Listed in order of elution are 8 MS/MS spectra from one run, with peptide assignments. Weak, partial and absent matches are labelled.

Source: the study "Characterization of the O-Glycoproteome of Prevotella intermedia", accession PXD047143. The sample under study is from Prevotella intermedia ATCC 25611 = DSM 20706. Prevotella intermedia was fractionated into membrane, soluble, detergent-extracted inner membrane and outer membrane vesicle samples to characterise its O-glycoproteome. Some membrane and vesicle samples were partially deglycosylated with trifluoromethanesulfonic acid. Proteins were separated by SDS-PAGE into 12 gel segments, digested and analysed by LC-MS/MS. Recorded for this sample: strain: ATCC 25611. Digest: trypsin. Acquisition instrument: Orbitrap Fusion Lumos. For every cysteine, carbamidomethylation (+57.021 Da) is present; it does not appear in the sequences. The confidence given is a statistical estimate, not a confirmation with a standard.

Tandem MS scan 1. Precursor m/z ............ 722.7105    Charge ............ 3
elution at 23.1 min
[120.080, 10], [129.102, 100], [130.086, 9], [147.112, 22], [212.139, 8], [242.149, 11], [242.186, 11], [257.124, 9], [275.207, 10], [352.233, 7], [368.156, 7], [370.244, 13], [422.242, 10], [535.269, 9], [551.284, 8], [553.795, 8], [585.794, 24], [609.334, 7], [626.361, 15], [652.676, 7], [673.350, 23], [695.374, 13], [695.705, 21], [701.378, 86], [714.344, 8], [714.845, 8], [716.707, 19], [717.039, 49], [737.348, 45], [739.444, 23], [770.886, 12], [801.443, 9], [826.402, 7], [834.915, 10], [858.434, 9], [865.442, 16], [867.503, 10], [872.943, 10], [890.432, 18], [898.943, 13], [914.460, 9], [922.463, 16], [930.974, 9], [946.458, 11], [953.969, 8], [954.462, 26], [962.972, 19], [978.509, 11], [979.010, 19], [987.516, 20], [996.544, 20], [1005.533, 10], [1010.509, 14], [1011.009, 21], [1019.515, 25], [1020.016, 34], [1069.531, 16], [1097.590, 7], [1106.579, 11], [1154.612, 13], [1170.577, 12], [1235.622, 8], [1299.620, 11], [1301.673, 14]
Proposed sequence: LVIIGNEFDM(+15.99)AHALKTSYK (40%) or KGHITDELKQACDALEPIK (10%) or something else (50%)
More than one sequence is compatible with the scan.
Interpreted peaks for the first candidate:
[120.080, 10] (Imm-F), [129.102, 100] (y1-H2O), [130.086, 9] (y1-NH3), [147.112, 22] (y1), [212.139, 8] (?), [242.149, 11] (?), [242.186, 11] (?), [257.124, 9] (?), [275.207, 10] (?), [352.233, 7] (?), [368.156, 7] (?), [370.244, 13] (?), [422.242, 10] (?), [535.269, 9] (?), [551.284, 8] (?), [553.795, 8] (?), [585.794, 24] (?), [609.334, 7] (y5-NH3), [626.361, 15] (y5), [652.676, 7] (?), [673.350, 23] (?), [695.374, 13] (?), [695.705, 21] (?), [701.378, 86] (p-CH4SO+++), [714.344, 8] (b13++), [714.845, 8] (b13++ isotope), [716.707, 19] (p-H2O+++), [717.039, 49] (p-NH3+++), [737.348, 45] (?), [739.444, 23] (b7), [770.886, 12] (b14++), [801.443, 9] (?), [826.402, 7] (?), [834.915, 10] (?), [858.434, 9] (?), [865.442, 16] (?), [867.503, 10] (?), [872.943, 10] (?), [890.432, 18] (?), [898.943, 13] (?), [914.460, 9] (?), [922.463, 16] (?), [930.974, 9] (?), [946.458, 11] (?), [953.969, 8] (?), [954.462, 26] (?), [962.972, 19] (?), [978.509, 11] (?), [979.010, 19] (?), [987.516, 20] (?), [996.544, 20] (?), [1005.533, 10] (?), [1010.509, 14] (b18++), [1011.009, 21] (b18++ isotope), [1019.515, 25] (?), [1020.016, 34] (?), [1069.531, 16] (?), [1097.590, 7] (?), [1106.579, 11] (?), [1154.612, 13] (?), [1170.577, 12] (?), [1235.622, 8] (?), [1299.620, 11] (?), [1301.673, 14] (?)

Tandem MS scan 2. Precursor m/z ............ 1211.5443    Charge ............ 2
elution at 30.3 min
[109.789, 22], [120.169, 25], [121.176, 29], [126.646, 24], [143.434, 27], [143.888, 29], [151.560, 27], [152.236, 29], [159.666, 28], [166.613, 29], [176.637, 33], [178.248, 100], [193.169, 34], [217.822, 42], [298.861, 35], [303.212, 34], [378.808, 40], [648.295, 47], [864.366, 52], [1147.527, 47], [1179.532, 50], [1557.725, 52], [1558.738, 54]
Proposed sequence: AANSGNTNAPDVVM(+15.99)TVTDDDDRK (60%) or something else (40%)
Interpreted peaks:
[109.789, 22] (?), [120.169, 25] (?), [121.176, 29] (?), [126.646, 24] (?), [143.434, 27] (?), [143.888, 29] (?), [151.560, 27] (?), [152.236, 29] (?), [159.666, 28] (?), [166.613, 29] (?), [176.637, 33] (?), [178.248, 100] (?), [193.169, 34] (?), [217.822, 42] (?), [298.861, 35] (?), [303.212, 34] (y2), [378.808, 40] (?), [648.295, 47] (y5), [864.366, 52] (y7), [1147.527, 47] (y10-CH4SO), [1179.532, 50] (?), [1557.725, 52] (?), [1558.738, 54] (b16)

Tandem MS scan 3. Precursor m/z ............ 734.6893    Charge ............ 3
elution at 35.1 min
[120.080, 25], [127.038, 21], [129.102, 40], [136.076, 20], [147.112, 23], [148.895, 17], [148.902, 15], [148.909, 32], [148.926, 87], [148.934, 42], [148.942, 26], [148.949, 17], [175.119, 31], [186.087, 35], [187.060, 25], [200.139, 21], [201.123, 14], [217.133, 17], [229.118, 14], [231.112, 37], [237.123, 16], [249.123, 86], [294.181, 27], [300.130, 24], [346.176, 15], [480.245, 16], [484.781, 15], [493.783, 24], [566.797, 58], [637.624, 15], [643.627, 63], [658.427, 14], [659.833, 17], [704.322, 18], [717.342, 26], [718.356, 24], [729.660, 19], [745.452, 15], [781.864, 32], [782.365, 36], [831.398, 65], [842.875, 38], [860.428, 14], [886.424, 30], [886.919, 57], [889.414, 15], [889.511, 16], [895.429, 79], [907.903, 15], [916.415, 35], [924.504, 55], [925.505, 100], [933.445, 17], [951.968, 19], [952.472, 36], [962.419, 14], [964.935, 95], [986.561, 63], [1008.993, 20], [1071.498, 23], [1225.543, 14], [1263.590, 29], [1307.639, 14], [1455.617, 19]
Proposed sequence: ANNIQVEDADIRESAAQMAR (90%)
Interpreted peaks:
[120.080, 25] (?), [127.038, 21] (?), [129.102, 40] (?), [136.076, 20] (?), [147.112, 23] (?), [148.895, 17] (?), [148.902, 15] (?), [148.909, 32] (?), [148.926, 87] (?), [148.934, 42] (?), [148.942, 26] (?), [148.949, 17] (?), [175.119, 31] (y1), [186.087, 35] (b2), [187.060, 25] (?), [200.139, 21] (?), [201.123, 14] (?), [217.133, 17] (?), [229.118, 14] (?), [231.112, 37] (?), [237.123, 16] (?), [249.123, 86] (?), [294.181, 27] (?), [300.130, 24] (b3), [346.176, 15] (?), [480.245, 16] (?), [484.781, 15] (?), [493.783, 24] (?), [566.797, 58] (y10++), [637.624, 15] (?), [643.627, 63] (?), [658.427, 14] (?), [659.833, 17] (y12++), [704.322, 18] (?), [717.342, 26] (y13++), [718.356, 24] (?), [729.660, 19] (?), [745.452, 15] (?), [781.864, 32] (y14++), [782.365, 36] (y14++ isotope), [831.398, 65] (y15++), [842.875, 38] (?), [860.428, 14] (?), [886.424, 30] (y16-H2O++), [886.919, 57] (y16-NH3++), [889.414, 15] (?), [889.511, 16] (?), [895.429, 79] (y16++), [907.903, 15] (?), [916.415, 35] (?), [924.504, 55] (?), [925.505, 100] (?), [933.445, 17] (?), [951.968, 19] (y17++), [952.472, 36] (y17++ isotope), [962.419, 14] (?), [964.935, 95] (?), [986.561, 63] (?), [1008.993, 20] (y18++), [1071.498, 23] (?), [1225.543, 14] (?), [1263.590, 29] (?), [1307.639, 14] (?), [1455.617, 19] (?)

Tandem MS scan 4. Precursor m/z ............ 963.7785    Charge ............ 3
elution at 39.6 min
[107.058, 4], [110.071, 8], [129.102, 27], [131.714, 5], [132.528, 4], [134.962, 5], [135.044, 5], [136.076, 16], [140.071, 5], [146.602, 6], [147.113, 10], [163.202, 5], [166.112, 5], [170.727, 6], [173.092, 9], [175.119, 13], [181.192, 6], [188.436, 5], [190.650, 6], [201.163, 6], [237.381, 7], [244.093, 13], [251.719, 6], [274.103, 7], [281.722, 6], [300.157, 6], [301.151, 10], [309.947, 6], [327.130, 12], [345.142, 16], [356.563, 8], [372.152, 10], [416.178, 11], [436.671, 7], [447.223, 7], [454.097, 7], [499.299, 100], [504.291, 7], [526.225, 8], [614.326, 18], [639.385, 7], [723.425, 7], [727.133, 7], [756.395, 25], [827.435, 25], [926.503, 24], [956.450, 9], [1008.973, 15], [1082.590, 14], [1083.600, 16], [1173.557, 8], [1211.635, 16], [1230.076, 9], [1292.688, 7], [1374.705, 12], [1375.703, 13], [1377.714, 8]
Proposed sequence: AGDTAQTEVAADTM(+15.99)HYEGVVAAADGPGIR (99%)
Interpreted peaks:
[107.058, 4] (?), [110.071, 8] (Imm-H), [129.102, 27] (?), [131.714, 5] (?), [132.528, 4] (?), [134.962, 5] (?), [135.044, 5] (?), [136.076, 16] (Imm-Y), [140.071, 5] (?), [146.602, 6] (?), [147.113, 10] (?), [163.202, 5] (?), [166.112, 5] (?), [170.727, 6] (?), [173.092, 9] (internal TA), [175.119, 13] (y1), [181.192, 6] (?), [188.436, 5] (?), [190.650, 6] (?), [201.163, 6] (?), [237.381, 7] (?), [244.093, 13] (b3), [251.719, 6] (?), [274.103, 7] (internal GDT), [281.722, 6] (?), [300.157, 6] (internal EVA), [301.151, 10] (internal TAQ), [309.947, 6] (?), [327.130, 12] (b4-H2O), [345.142, 16] (b4), [356.563, 8] (?), [372.152, 10] (?), [416.178, 11] (b5), [436.671, 7] (?), [447.223, 7] (?), [454.097, 7] (?), [499.299, 100] (y5), [504.291, 7] (y11-H2O++), [526.225, 8] (b6-H2O), [614.326, 18] (y6), [639.385, 7] (?), [723.425, 7] (?), [727.133, 7] (?), [756.395, 25] (y8), [827.435, 25] (y9), [926.503, 24] (y10), [956.450, 9] (?), [1008.973, 15] (y20++), [1082.590, 14] (y12), [1083.600, 16] (y12 isotope), [1173.557, 8] (y23++), [1211.635, 16] (y13), [1230.076, 9] (?), [1292.688, 7] (?), [1374.705, 12] (y14), [1375.703, 13] (y14 isotope), [1377.714, 8] (?)

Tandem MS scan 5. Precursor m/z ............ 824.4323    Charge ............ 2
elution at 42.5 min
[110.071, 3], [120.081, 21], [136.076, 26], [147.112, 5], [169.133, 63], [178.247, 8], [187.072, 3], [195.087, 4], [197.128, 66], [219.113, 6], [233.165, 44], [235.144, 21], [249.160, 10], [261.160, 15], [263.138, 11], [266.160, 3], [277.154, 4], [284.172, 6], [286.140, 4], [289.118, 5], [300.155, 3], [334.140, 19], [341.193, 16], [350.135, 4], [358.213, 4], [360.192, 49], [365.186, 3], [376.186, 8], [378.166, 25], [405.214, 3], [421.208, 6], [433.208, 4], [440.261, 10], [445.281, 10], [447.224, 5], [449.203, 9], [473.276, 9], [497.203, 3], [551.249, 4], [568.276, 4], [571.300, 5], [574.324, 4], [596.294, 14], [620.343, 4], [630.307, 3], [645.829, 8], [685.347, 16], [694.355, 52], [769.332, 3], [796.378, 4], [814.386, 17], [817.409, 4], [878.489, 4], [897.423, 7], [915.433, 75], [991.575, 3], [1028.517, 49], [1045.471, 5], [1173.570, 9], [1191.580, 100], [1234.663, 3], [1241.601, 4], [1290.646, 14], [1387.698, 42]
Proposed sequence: FIPVYITENMVGHK (99%)
Interpreted peaks:
[110.071, 3] (Imm-H), [120.081, 21] (Imm-F), [136.076, 26] (Imm-Y), [147.112, 5] (y1), [169.133, 63] (internal PV-CO), [178.247, 8] (?), [187.072, 3] (?), [195.087, 4] (internal GH), [197.128, 66] (internal PV), [219.113, 6] (?), [233.165, 44] (a2), [235.144, 21] (internal VY-CO), [249.160, 10] (internal YI-CO), [261.160, 15] (b2), [263.138, 11] (internal VY), [266.160, 3] (y2-H2O), [277.154, 4] (internal YI), [284.172, 6] (y2), [286.140, 4] (?), [289.118, 5] (?), [300.155, 3] (?), [334.140, 19] (?), [341.193, 16] (y3), [350.135, 4] (?), [358.213, 4] (b3), [360.192, 49] (internal PVY), [365.186, 3] (?), [376.186, 8] (?), [378.166, 25] (?), [405.214, 3] (?), [421.208, 6] (?), [433.208, 4] (?), [440.261, 10] (y4), [445.281, 10] (?), [447.224, 5] (?), [449.203, 9] (?), [473.276, 9] (internal IPVY), [497.203, 3] (?), [551.249, 4] (?), [568.276, 4] (?), [571.300, 5] (y5), [574.324, 4] (internal PVYIT), [596.294, 14] (y10++), [620.343, 4] (b5), [630.307, 3] (?), [645.829, 8] (y11++), [685.347, 16] (y6), [694.355, 52] (y12++), [769.332, 3] (?), [796.378, 4] (y7-H2O), [814.386, 17] (y7), [817.409, 4] (?), [878.489, 4] (?), [897.423, 7] (y8-H2O), [915.433, 75] (y8), [991.575, 3] (?), [1028.517, 49] (y9), [1045.471, 5] (?), [1173.570, 9] (y10-H2O), [1191.580, 100] (y10), [1234.663, 3] (?), [1241.601, 4] (?), [1290.646, 14] (y11), [1387.698, 42] (y12)
Likely co-fragmented peptide: ADIINEIASSTGISKK, charge 2, m/z 823.95; its peaks: 187.072 (b2); 300.155 (b3); 878.489 (y9); 991.575 (y10); 1234.663 (y12)

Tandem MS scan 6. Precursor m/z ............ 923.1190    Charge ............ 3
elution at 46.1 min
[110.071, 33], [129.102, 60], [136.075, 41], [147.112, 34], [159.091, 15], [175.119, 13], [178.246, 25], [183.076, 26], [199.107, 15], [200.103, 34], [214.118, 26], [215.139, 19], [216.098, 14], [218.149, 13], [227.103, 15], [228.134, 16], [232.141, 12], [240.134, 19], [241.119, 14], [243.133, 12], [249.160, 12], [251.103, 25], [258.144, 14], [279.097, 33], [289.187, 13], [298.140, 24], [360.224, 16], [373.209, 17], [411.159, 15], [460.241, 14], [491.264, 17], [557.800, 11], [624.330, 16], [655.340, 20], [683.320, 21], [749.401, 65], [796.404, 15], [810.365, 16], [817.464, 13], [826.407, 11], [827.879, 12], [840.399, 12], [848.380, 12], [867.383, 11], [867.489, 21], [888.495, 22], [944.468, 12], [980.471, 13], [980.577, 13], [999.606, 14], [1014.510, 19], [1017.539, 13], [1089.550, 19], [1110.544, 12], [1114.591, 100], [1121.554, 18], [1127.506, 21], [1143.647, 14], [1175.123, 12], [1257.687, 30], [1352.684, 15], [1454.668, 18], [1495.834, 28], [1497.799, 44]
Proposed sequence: AQGGNVGLSLHEDDLM(+15.99)PEALNVMAAAK (90%)
Interpreted peaks:
[110.071, 33] (Imm-H), [129.102, 60] (y1-H2O), [136.075, 41] (?), [147.112, 34] (y1), [159.091, 15] (?), [175.119, 13] (?), [178.246, 25] (?), [183.076, 26] (b2-NH3), [199.107, 15] (?), [200.103, 34] (b2), [214.118, 26] (internal AAA), [215.139, 19] (?), [216.098, 14] (?), [218.149, 13] (y2), [227.103, 15] (?), [228.134, 16] (?), [232.141, 12] (?), [240.134, 19] (internal GLS-H2O), [241.119, 14] (?), [243.133, 12] (?), [249.160, 12] (?), [251.103, 25] (?), [258.144, 14] (internal GLS), [279.097, 33] (?), [289.187, 13] (y3), [298.140, 24] (internal PEA), [360.224, 16] (y4), [373.209, 17] (?), [411.159, 15] (b5-NH3), [460.241, 14] (?), [491.264, 17] (y5), [557.800, 11] (y11++), [624.330, 16] (internal PEALNV), [655.340, 20] (?), [683.320, 21] (?), [749.401, 65] (?), [796.404, 15] (?), [810.365, 16] (?), [817.464, 13] (y8), [826.407, 11] (?), [827.879, 12] (?), [840.399, 12] (?), [848.380, 12] (?), [867.383, 11] (?), [867.489, 21] (?), [888.495, 22] (y9), [944.468, 12] (?), [980.471, 13] (?), [980.577, 13] (?), [999.606, 14] (?), [1014.510, 19] (?), [1017.539, 13] (y10), [1089.550, 19] (?), [1110.544, 12] (?), [1114.591, 100] (y11), [1121.554, 18] (?), [1127.506, 21] (?), [1143.647, 14] (?), [1175.123, 12] (?), [1257.687, 30] (?), [1352.684, 15] (?), [1454.668, 18] (?), [1495.834, 28] (?), [1497.799, 44] (?)

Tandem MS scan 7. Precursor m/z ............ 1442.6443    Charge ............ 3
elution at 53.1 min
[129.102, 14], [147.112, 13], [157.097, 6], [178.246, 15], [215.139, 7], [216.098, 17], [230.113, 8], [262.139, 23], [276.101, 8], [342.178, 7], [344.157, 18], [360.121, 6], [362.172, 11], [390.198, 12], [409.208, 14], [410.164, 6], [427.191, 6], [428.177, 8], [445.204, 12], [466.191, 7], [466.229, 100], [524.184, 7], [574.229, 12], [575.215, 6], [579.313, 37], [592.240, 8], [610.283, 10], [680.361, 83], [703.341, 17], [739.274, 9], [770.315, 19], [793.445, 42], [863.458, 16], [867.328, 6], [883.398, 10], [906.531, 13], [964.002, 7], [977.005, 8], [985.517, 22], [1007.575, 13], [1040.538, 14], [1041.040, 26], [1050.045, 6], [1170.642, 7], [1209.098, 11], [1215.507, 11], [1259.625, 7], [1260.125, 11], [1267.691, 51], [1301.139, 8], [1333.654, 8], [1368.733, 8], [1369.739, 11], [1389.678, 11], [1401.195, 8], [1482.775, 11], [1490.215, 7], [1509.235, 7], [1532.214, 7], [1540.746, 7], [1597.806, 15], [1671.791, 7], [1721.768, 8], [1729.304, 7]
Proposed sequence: VGANDSPTSQVDNDNKYWITQGQAM(+15.99)FNLSNMLCGYNEK (55%) or something else (45%)
Interpreted peaks:
[129.102, 14] (a2), [147.112, 13] (y1), [157.097, 6] (b2), [178.246, 15] (?), [215.139, 7] (?), [216.098, 17] (?), [230.113, 8] (?), [262.139, 23] (?), [276.101, 8] (?), [342.178, 7] (b4), [344.157, 18] (?), [360.121, 6] (?), [362.172, 11] (?), [390.198, 12] (y3), [409.208, 14] (?), [410.164, 6] (?), [427.191, 6] (?), [428.177, 8] (?), [445.204, 12] (?), [466.191, 7] (?), [466.229, 100] (?), [524.184, 7] (?), [574.229, 12] (?), [575.215, 6] (?), [579.313, 37] (?), [592.240, 8] (?), [610.283, 10] (y5), [680.361, 83] (?), [703.341, 17] (?), [739.274, 9] (?), [770.315, 19] (y6), [793.445, 42] (?), [863.458, 16] (?), [867.328, 6] (?), [883.398, 10] (y7), [906.531, 13] (?), [964.002, 7] (?), [977.005, 8] (?), [985.517, 22] (?), [1007.575, 13] (?), [1040.538, 14] (?), [1041.040, 26] (?), [1050.045, 6] (?), [1170.642, 7] (?), [1209.098, 11] (?), [1215.507, 11] (y10), [1259.625, 7] (?), [1260.125, 11] (?), [1267.691, 51] (?), [1301.139, 8] (?), [1333.654, 8] (?), [1368.733, 8] (?), [1369.739, 11] (?), [1389.678, 11] (?), [1401.195, 8] (?), [1482.775, 11] (?), [1490.215, 7] (?), [1509.235, 7] (?), [1532.214, 7] (?), [1540.746, 7] (?), [1597.806, 15] (?), [1671.791, 7] (?), [1721.768, 8] (?), [1729.304, 7] (?)

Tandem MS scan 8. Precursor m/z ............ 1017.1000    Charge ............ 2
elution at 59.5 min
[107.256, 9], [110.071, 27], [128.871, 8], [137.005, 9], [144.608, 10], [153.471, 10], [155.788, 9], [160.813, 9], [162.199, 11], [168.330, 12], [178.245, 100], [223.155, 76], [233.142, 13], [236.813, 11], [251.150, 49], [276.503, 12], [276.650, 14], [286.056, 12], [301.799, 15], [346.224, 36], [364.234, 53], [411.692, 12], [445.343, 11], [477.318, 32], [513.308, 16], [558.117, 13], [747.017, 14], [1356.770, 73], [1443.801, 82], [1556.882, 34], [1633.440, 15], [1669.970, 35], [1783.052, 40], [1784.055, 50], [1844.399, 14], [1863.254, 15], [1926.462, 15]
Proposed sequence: HIILLSPSNLLMALQLTR (90%)
Interpreted peaks:
[107.256, 9] (?), [110.071, 27] (Imm-H), [128.871, 8] (?), [137.005, 9] (?), [144.608, 10] (?), [153.471, 10] (?), [155.788, 9] (?), [160.813, 9] (?), [162.199, 11] (?), [168.330, 12] (?), [178.245, 100] (?), [223.155, 76] (a2), [233.142, 13] (b2-H2O), [236.813, 11] (?), [251.150, 49] (b2), [276.503, 12] (?), [276.650, 14] (?), [286.056, 12] (?), [301.799, 15] (?), [346.224, 36] (b3-H2O), [364.234, 53] (b3), [411.692, 12] (?), [445.343, 11] (?), [477.318, 32] (b4), [513.308, 16] (?), [558.117, 13] (?), [747.017, 14] (?), [1356.770, 73] (y12), [1443.801, 82] (y13), [1556.882, 34] (y14), [1633.440, 15] (?), [1669.970, 35] (y15), [1783.052, 40] (y16), [1784.055, 50] (y16 isotope), [1844.399, 14] (?), [1863.254, 15] (?), [1926.462, 15] (?)